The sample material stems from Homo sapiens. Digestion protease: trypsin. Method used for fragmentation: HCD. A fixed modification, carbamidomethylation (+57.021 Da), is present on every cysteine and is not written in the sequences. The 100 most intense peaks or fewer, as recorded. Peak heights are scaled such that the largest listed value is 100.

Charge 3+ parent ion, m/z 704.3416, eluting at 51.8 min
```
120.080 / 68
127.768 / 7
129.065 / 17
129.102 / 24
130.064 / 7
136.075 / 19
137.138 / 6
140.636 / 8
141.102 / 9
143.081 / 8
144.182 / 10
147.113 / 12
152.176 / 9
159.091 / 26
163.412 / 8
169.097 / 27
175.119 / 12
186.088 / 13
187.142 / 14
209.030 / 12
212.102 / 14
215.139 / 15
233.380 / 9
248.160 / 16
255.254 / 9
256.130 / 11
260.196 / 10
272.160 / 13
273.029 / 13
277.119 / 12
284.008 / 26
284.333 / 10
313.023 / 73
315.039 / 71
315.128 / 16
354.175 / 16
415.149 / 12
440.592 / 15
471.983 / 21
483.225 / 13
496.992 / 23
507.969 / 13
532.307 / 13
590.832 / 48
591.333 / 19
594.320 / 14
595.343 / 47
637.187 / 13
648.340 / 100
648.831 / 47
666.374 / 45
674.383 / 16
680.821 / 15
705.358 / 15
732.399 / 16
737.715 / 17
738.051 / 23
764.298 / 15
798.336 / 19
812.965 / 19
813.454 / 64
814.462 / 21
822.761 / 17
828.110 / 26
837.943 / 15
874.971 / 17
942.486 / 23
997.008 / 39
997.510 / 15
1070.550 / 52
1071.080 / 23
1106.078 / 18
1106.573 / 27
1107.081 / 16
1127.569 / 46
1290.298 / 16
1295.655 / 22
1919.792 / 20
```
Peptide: GAAGQSSWAPAGQEFASFLTK
Match confidence: 0.99
Modifications: none
Molecular formula: C95H139N25O30
Matched intensity: 36%
Backbone bonds with an ion: 10 of 20
Observed mass: 2110.003 Da
Residues whose order the peaks leave open: G1-A2, A3-A9, P10-A11, S17-L19
Ions assigned:
120.080 → F immonium
129.065 → b2
129.102 → y1-18
147.113 → y1
159.091 → W immonium
248.160 → y2
315.128 → int GQE
354.175 → int PAGQ
595.343 → y5
648.340 → y12^2
666.374 → y6
813.454 → y7
814.462 → y7+i
942.486 → y8
1070.550 → y9
1127.569 → y10
1295.655 → y12